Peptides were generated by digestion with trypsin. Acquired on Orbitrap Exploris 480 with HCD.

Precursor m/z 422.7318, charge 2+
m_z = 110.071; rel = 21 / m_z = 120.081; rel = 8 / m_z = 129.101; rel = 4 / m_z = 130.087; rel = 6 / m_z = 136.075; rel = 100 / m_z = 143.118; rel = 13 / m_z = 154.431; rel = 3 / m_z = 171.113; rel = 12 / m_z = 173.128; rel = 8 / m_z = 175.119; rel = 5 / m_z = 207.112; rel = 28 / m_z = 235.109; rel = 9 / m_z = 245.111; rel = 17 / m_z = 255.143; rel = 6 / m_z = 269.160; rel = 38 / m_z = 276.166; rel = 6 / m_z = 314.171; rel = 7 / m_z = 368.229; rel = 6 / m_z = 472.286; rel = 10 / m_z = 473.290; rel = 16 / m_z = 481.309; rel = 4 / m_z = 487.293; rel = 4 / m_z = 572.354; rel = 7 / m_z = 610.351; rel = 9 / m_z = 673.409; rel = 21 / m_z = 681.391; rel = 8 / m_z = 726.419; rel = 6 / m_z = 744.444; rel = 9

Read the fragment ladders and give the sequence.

From precursor m/z 422.7318 and charge 2+, the neutral mass comes to 843.449 Da.

y ions: C-terminus first, starting mass water plus a proton (19.018):
y2 269.160: +250.142 = a gap consistent with H + L/I
y3 368.229: +99.069 = V
y4 481.309: +113.080 = L/I
y5 610.351: +129.042 = E
y6 681.391: +71.040 = A
MH+ minus the last y ion: 163.07 = Y

Reading, N- to C-terminus: YAELV{250.142} (unresolved stretches are given as masses). Mass does not tell L from I, so L stands for either.

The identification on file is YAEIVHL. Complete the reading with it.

HL weighs 250.143, for the gap of 250.142.
Total: 843.449 Da calculated, 843.449 Da from the precursor.

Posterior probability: 0.99
Explained peaks:
136.08 → immonium Y
269.16 → y2
207.11 → a2
110.07 → immonium H
235.11 → b2
610.35 → y5
681.39 → y6
314.17 → internal AEI
368.23 → y3
481.31 → y4